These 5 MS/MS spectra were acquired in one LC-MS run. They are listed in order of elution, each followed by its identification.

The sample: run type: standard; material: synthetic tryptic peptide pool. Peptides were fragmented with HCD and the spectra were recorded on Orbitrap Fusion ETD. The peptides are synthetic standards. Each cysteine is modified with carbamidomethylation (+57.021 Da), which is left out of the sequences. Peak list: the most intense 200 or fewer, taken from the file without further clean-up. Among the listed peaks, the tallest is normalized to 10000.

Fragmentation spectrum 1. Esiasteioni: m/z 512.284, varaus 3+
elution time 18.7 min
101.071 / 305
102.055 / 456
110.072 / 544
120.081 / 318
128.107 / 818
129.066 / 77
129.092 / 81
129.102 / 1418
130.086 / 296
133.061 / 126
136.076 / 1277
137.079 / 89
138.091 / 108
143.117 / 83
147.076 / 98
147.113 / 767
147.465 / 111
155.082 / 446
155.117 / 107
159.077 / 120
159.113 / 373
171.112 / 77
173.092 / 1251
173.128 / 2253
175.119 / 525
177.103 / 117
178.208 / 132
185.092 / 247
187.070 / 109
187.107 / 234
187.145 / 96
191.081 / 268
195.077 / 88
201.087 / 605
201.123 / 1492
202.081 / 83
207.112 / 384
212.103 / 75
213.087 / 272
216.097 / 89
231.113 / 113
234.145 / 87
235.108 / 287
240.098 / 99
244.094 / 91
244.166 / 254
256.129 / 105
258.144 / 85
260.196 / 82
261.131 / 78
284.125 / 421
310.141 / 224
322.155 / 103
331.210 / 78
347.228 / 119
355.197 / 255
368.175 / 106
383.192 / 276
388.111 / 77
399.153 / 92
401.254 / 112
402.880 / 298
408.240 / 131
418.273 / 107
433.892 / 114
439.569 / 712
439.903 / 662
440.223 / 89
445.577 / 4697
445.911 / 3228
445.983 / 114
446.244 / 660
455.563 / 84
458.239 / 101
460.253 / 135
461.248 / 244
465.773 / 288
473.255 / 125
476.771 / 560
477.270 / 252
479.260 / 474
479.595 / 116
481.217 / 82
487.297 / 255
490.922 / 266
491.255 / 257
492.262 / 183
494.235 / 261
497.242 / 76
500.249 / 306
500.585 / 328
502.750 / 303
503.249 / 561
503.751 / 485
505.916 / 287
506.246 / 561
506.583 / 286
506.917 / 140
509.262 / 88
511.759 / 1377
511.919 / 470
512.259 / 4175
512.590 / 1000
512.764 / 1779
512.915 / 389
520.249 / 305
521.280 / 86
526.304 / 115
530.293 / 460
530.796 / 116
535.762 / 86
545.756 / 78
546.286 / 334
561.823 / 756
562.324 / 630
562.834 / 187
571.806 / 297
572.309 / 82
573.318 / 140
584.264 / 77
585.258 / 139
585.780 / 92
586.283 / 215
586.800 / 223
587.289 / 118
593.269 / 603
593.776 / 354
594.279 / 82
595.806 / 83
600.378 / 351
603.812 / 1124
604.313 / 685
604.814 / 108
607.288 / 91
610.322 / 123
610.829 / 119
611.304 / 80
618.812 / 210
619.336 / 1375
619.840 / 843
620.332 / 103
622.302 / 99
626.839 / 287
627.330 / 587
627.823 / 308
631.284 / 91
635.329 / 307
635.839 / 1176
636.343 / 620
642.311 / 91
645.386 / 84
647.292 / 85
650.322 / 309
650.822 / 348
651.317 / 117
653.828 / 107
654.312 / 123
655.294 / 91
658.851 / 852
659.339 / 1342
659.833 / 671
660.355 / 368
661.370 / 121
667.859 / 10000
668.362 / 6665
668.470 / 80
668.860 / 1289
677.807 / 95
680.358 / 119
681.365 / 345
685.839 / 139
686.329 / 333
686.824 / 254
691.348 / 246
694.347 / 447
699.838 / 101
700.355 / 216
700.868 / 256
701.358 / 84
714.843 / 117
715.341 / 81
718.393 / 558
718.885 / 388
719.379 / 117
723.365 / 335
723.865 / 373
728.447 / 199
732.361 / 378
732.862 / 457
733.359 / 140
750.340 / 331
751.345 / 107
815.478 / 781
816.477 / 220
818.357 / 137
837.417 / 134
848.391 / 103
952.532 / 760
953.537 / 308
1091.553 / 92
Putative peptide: VTPDAVHSQLSRPK
Match confidence: 99%
Theoretical neutral mass: 1533.8263 Da | Explained intensity: 52% | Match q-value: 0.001
Matched peaks:
imm(Q) 101.071
imm(H) 110.072
y1-H2O 129.102
y1-NH3 130.086
int(AV-CO) 143.117
y1 147.113
int(DA-CO) 159.077
int(AV) 171.112
a2 173.128
int(PD-CO) 185.092
int(DA) 187.070
b2 201.123
int(PD) 213.087
int(SQ) 216.097
y2 244.166
int(PDA) 284.125
int(PDAV) 383.192
y7++ 408.240
y12+++ 445.577
y12+++ M+1 445.911
y12+++ M+2 446.244
y8++ 476.771
y8++ M+1 477.270
y13+++ 479.260
y13+++ M+1 479.595
y4 487.297
int(PDAVH) 520.249
y9++ 526.304
y10++ 561.823
y10++ M+1 562.324
y10++ M+2 562.834
y5 600.378
int(PDAVHS) 607.288
y11-H2O++ 610.322
y11-H2O++ M+1 610.829
y11++ 619.336
y11++ M+1 619.840
y11++ M+2 620.332
y12-H2O++ 658.851
y12-NH3++ 659.339
y12-NH3++ M+1 659.833
y12++ 667.859
y12++ M+1 668.362
y12++ M+2 668.860
y13++ 718.393
y13++ M+1 718.885
y13++ M+2 719.379
y6 728.447
y7 815.478
y7 M+1 816.477
y8 952.532
y8 M+1 953.537

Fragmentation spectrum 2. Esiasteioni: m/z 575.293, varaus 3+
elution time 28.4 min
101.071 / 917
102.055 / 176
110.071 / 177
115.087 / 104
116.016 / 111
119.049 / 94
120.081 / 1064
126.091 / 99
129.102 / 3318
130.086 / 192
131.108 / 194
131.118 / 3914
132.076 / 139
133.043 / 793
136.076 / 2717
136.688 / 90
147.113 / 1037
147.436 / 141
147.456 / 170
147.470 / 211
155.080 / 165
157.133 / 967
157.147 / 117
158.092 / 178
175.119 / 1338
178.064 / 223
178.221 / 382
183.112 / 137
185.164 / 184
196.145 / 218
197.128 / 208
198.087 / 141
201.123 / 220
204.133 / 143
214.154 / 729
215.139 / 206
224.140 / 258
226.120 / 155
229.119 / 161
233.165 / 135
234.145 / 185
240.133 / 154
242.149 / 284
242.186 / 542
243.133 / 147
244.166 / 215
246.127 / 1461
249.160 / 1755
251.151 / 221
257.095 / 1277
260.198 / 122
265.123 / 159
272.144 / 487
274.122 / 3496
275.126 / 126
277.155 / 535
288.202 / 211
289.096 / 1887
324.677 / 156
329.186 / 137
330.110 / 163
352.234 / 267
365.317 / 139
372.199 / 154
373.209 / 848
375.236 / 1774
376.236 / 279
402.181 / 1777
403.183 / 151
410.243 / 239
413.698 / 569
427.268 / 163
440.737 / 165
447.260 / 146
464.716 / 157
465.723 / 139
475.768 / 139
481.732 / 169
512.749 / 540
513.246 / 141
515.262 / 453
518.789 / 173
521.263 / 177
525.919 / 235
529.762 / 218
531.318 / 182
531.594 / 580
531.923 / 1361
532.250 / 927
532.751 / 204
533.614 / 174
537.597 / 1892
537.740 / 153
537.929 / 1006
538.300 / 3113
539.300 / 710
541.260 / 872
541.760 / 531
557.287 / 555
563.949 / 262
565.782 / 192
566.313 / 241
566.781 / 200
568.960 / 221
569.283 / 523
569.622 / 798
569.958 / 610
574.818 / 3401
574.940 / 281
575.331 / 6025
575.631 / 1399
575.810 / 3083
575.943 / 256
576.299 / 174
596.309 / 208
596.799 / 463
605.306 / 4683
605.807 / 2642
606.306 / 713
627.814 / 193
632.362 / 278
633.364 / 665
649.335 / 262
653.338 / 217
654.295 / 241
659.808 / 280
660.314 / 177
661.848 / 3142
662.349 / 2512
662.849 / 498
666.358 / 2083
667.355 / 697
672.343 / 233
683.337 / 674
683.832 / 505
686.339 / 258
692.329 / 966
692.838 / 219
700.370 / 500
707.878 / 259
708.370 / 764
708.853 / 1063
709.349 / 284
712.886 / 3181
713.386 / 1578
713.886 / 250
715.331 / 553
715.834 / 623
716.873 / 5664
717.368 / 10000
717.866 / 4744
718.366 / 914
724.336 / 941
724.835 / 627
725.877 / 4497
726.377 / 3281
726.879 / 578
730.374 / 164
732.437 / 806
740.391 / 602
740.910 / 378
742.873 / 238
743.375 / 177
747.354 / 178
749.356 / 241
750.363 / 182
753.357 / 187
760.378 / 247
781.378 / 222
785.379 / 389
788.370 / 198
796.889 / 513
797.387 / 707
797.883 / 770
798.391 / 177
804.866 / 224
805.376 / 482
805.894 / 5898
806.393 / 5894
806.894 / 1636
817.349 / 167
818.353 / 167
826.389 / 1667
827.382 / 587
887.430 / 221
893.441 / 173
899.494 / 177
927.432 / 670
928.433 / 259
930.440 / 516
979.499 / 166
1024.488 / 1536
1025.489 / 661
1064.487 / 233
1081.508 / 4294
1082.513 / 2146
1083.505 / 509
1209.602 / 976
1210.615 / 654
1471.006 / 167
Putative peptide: LCQLKGPTCQYSLR
Match confidence: 99%
Theoretical neutral mass: 1722.8545 Da | Explained intensity: 63% | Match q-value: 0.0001
Matched peaks:
imm(Q) 101.071
imm(C(cam)) 133.043
imm(Y) 136.076
int(GP) 155.080
y1-NH3 158.092
y1 175.119
int(SL-H2O) 183.112
int(SL) 201.123
int(QL-CO) 214.154
int(QL) 242.149
int(LK) 242.186
a2 246.127
b2 274.122
b2 M+1 275.126
y2 288.202
int(CQ) 289.096
y5-H2O++ 324.677
y3 375.236
y3 M+1 376.236
b3 402.181
b3 M+1 403.183
y6++ 413.698
int(QLKG) 427.268
b8-H2O++ 440.737
y8++ 512.749
y8++ M+1 513.246
b4 515.262
b9++ 529.762
y9-H2O++ 532.250
y9-H2O++ M+1 532.751
y13+++ 537.597
y13+++ M+1 537.929
y4 538.300
y4 M+1 539.300
y9++ 541.260
y9++ M+1 541.760
parent-H2O+++ 569.283
parent-NH3+++ 569.622
parent-NH3+++ M+1 569.958
y10-NH3++ 596.799
y10++ 605.306
y10++ M+1 605.807
y10++ M+2 606.306
y5-NH3 649.335
y11-NH3++ 653.338
y11++ 661.848
y11++ M+1 662.349
y11++ M+2 662.849
y5 666.358
y5 M+1 667.355
y12-H2O++ 716.873
y12-NH3++ 717.368
y12-NH3++ M+1 717.866
y12-NH3++ M+2 718.366
y12++ 725.877
y12++ M+1 726.377
y12++ M+2 726.879
y13-H2O++ 796.889
y13-NH3++ 797.387
y13-NH3++ M+1 797.883
y13-NH3++ M+2 798.391
y13++ 805.894
y13++ M+1 806.393
y13++ M+2 806.894
y6 826.389
y6 M+1 827.382
y7 927.432
y7 M+1 928.433
y8 1024.488
y8 M+1 1025.489
y9-NH3 1064.487
y9 1081.508
y9 M+1 1082.513
y9 M+2 1083.505
y10 1209.602
y10 M+1 1210.615

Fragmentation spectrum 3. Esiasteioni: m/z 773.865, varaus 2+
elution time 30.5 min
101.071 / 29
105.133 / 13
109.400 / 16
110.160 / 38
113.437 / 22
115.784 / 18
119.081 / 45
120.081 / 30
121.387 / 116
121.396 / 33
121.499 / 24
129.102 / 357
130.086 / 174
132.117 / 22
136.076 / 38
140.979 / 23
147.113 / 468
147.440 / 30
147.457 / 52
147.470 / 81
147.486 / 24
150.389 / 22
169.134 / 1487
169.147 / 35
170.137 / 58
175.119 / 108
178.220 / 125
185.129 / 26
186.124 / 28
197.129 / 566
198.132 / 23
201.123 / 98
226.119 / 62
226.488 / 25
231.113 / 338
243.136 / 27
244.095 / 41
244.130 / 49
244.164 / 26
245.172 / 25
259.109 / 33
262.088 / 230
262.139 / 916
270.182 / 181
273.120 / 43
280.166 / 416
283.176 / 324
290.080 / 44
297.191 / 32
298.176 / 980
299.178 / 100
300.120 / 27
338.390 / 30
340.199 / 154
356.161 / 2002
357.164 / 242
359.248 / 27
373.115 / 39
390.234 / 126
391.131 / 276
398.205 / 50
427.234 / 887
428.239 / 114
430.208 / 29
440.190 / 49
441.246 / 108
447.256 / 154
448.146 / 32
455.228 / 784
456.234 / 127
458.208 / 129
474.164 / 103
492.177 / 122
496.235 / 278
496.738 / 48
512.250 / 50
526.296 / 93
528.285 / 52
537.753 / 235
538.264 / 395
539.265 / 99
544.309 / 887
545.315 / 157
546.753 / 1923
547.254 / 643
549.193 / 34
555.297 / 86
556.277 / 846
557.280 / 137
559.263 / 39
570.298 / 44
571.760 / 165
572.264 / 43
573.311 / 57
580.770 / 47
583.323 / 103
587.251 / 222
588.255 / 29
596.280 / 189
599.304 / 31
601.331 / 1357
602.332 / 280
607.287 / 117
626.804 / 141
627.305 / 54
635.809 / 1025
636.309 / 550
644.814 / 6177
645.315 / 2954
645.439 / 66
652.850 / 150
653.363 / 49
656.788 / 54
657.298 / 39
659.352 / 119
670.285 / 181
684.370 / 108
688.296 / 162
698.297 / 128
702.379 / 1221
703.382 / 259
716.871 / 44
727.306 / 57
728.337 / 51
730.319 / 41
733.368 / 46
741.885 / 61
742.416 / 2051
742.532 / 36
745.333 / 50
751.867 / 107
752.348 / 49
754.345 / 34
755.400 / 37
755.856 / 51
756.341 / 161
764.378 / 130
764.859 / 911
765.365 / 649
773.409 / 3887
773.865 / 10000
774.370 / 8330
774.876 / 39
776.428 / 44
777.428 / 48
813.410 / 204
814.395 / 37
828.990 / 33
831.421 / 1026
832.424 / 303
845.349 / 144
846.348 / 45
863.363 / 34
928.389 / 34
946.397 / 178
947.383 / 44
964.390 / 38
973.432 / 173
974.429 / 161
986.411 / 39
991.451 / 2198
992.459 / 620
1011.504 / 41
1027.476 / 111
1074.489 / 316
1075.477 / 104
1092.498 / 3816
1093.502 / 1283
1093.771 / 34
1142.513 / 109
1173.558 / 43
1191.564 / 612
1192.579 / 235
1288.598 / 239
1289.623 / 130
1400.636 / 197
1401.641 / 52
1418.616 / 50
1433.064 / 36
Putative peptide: (-17.03)-QFPVTCETGPGKDK
Match confidence: 99%
Theoretical neutral mass: 1545.7133 Da | Explained intensity: 85% | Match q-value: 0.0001
Matched peaks:
imm(Q) 101.071
imm(F) 120.081
y1-H2O 129.102
y1-NH3 130.086
y1 147.113
int(PV-CO) 169.134
int(PV-CO) M+1 170.137
int(GK) 186.124
int(PV) 197.129
int(PV) M+1 198.132
int(VT) 201.123
a2 231.113
y2-H2O 244.130
b2 259.109
int(TC) 262.088
y2 262.139
int(PVT-H2O) 280.166
int(PGK) 283.176
int(CE) 290.080
int(PVT) 298.176
int(PVT) M+1 299.178
int(GPGK) 340.199
b3 356.161
b3 M+1 357.164
int(TCE-H2O) 373.115
y3 390.234
int(TCE) 391.131
int(PGKD) 398.205
a4 427.234
a4 M+1 428.239
y4 447.256
int(CETG) 448.146
b4 455.228
b4 M+1 456.234
int(PVTC) 458.208
int(TCET) 492.177
y9++ 496.235
y9++ M+1 496.738
y5-H2O 526.296
a5 528.285
y10-H2O++ 537.753
b5-H2O 538.264
b5-H2O M+1 539.265
y5 544.309
y5 M+1 545.315
y10++ 546.753
y10++ M+1 547.254
b5 556.277
b5 M+1 557.280
y6-H2O 583.323
int(PVTCE) 587.251
int(PVTCE) M+1 588.255
y6 601.331
y6 M+1 602.332
y12-H2O++ 635.809
y12-H2O++ M+1 636.309
y12++ 644.814
y12++ M+1 645.315
y7-H2O 684.370
int(PVTCET) 688.296
b6-H2O 698.297
y7 702.379
y7 M+1 703.382
parent-H2O++ 764.859
parent-H2O++ M+1 765.365
parent++ 773.865
parent++ M+1 774.370
parent++ M+2 774.876
y8-H2O 813.410
y8-NH3 814.395
y8 831.421
y8 M+1 832.424
b7 845.349
b7 M+1 846.348
b8-H2O 928.389
b8 946.397
y9-H2O 973.432
y9-H2O M+1 974.429
y9 991.451
y9 M+1 992.459
y10-H2O 1074.489
y10-NH3 1075.477
y10 1092.498
y10 M+1 1093.502
y11-H2O 1173.558
y11 1191.564
y11 M+1 1192.579

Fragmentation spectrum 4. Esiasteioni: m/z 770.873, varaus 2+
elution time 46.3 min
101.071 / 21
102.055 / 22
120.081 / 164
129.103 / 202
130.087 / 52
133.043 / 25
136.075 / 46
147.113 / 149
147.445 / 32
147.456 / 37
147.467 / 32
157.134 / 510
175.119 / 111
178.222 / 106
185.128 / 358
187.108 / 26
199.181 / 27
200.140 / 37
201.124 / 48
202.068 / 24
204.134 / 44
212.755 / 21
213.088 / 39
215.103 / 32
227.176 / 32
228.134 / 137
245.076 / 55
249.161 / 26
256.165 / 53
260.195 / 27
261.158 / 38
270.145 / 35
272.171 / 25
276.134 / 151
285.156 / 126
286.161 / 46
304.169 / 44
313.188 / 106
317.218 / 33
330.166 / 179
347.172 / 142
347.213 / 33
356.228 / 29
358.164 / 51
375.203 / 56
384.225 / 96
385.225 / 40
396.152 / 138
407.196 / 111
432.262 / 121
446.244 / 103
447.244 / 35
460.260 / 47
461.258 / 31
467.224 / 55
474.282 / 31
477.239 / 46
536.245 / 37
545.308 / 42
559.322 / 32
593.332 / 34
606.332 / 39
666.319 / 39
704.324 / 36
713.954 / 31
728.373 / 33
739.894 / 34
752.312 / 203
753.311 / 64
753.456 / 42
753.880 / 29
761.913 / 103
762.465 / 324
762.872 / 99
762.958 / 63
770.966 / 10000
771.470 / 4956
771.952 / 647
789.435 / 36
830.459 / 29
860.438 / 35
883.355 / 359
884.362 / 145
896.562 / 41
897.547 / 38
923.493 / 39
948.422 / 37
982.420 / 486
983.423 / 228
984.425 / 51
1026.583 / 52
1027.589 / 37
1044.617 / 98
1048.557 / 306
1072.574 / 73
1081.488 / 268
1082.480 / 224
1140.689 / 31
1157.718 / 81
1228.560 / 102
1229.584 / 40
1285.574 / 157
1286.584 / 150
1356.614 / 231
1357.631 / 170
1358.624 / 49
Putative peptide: AIAGFVVMSEEMEK
Match confidence: 99%
Theoretical neutral mass: 1539.7313 Da | Explained intensity: 21% | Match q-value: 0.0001
Matched peaks:
imm(E) 102.055
imm(F) 120.081
y1-H2O 129.103
y1-NH3 130.087
y1 147.113
a2 157.134
b2 185.128
b3 256.165
int(AGF) 276.134
int(GFV) 304.169
b4 313.188
int(AGFV) 375.203
y3 407.196
a5 432.262
b5 460.260
y4 536.245
b6 559.322
y6 752.312
y6 M+1 753.311
b8 789.435
y7 883.355
y7 M+1 884.362
y8 982.420
y8 M+1 983.423
y8 M+2 984.425
y9 1081.488
y9 M+1 1082.480
y10 1228.560
y10 M+1 1229.584
y11 1285.574
y11 M+1 1286.584
y12 1356.614
y12 M+1 1357.631
y12 M+2 1358.624

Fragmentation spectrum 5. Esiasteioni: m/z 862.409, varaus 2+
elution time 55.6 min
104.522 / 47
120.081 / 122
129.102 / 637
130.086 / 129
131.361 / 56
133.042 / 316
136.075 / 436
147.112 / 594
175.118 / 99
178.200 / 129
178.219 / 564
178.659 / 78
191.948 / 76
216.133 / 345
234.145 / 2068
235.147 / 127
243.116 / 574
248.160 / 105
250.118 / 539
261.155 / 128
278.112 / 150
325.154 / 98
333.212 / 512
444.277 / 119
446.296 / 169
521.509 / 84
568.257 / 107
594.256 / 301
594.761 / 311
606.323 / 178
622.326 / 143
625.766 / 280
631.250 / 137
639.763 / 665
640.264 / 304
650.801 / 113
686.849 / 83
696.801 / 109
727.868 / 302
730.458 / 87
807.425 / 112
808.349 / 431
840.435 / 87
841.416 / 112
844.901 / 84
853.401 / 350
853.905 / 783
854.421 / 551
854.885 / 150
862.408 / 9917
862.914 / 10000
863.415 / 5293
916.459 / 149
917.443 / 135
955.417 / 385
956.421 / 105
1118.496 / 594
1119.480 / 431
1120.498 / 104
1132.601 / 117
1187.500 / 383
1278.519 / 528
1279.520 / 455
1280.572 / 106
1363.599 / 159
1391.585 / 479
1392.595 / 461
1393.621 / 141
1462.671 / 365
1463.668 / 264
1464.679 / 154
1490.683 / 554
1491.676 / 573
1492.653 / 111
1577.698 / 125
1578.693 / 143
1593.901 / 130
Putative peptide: NYSARTDFYCLVSK
Match confidence: 99%
Theoretical neutral mass: 1722.8036 Da | Explained intensity: 84% | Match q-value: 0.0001
Matched peaks:
imm(F) 120.081
y1-H2O 129.102
y1-NH3 130.086
imm(C(cam)) 133.042
imm(Y) 136.075
y1 147.112
y2-H2O 216.133
y2 234.145
y2 M+1 235.147
a2 250.118
b2 278.112
y3 333.212
y4 446.296
y5 606.323
b10-NH3++ 631.250
b10++ 639.763
b10++ M+1 640.264
b7 808.349
parent-H2O++ 853.401
parent++ 862.408
parent++ M+1 862.914
parent++ M+2 863.415
y7 916.459
b8 955.417
b8 M+1 956.421
b9 1118.496
b10 1278.519
b10 M+1 1279.520
a11 1363.599
b11 1391.585
b11 M+1 1392.595
b11 M+2 1393.621
a12 1462.671
a12 M+1 1463.668
a12 M+2 1464.679
b12 1490.683
b12 M+1 1491.676
b13 1577.698
b13 M+1 1578.693